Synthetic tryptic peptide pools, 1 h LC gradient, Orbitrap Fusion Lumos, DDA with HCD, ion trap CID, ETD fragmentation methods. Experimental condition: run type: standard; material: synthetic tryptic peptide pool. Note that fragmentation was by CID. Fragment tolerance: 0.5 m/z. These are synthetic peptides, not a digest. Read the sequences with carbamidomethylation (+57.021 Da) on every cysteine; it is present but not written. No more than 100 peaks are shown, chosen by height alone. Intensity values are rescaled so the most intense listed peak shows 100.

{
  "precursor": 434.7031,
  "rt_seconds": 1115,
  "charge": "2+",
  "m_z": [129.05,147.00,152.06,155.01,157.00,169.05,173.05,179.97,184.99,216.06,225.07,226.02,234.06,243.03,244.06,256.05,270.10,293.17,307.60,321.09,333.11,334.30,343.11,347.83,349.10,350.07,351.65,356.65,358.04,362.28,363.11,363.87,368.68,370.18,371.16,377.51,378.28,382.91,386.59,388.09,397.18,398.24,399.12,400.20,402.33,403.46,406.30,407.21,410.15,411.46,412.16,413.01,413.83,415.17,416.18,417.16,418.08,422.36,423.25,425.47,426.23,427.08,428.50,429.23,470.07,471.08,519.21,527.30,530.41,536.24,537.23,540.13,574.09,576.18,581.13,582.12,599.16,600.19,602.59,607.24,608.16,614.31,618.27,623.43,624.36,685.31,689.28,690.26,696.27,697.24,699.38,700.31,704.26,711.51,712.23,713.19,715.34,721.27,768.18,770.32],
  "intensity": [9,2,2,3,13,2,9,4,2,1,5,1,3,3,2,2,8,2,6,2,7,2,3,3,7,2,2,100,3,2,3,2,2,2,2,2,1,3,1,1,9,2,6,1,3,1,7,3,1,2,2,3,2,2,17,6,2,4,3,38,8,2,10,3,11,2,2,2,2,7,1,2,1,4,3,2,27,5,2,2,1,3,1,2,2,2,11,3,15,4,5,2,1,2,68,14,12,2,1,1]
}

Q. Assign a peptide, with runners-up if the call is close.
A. GVLEHCPG
Est. probability: 0.99

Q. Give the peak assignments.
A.
y6²⁺	356.65
y6	712.23
precursor-H2O²⁺	425.47
y5	599.16
b6	696.27
y6 isotope	713.19
b2	157.00
y4	470.07
b7²⁺ or y7-H2O²⁺	397.18
a2	129.05
y2	173.05
b3	270.10
y3	333.11
b5	536.24
b4	399.12
y5 isotope	600.19
b6 isotope	697.24
y5-H2O	581.13
y2-H2O	155.01
y4 isotope	471.08
y5-H2O isotope	582.12
b4 isotope	400.20
b5 isotope	537.23

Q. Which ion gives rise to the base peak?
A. Peak at m/z 356.65, assigned y6²⁺: the last 6 residues (LEHCPG), charge 2+.

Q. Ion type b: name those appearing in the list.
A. b2, b3, b4, b5 and b6.

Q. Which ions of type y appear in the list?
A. y2, y3, y4, y5 and y6.

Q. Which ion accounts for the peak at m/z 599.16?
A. m/z 599.16 is due to y5, that is, the last 5 residues (EHCPG), charge 1+.